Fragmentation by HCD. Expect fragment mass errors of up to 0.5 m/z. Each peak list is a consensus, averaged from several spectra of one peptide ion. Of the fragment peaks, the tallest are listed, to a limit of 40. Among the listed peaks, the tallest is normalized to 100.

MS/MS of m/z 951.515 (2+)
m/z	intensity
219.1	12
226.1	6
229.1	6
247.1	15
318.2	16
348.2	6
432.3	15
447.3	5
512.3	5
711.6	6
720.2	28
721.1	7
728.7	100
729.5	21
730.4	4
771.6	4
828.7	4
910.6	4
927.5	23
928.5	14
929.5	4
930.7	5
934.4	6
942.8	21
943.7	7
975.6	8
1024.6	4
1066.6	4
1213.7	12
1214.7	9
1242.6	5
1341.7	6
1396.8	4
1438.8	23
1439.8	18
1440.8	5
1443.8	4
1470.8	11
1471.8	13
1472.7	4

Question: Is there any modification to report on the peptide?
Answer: The answer is no.

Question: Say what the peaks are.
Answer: 432.3 is y4, 927.5 is y9, 728.7 is y13²⁺, 828.7 is y15²⁺, 247.1 is b2, 318.2 is b3, 447.3 is b4, 975.6 is b8, 1242.6 is b11, 1470.8 is b13, 910.6 is y9-NH3, 1066.6 is y10-NH3, 1213.7 is y11-NH3, 1438.8 is y13-NH3, 219.1 is a2, 942.8 is precursor-H2O²⁺, 928.5 is y9 isotope, 1214.7 is y11-NH3 isotope, 1439.8 is y13-NH3 isotope

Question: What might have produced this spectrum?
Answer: VFAEPQFRPAVVESVAR
Chance of being right: 0.99
Could also be: n/a

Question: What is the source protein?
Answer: High-affinity zinc uptake system protein ZnuA (znuA, P39172), residues 253 to 269.

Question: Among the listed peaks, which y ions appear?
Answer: y4, y9, y13 and y15.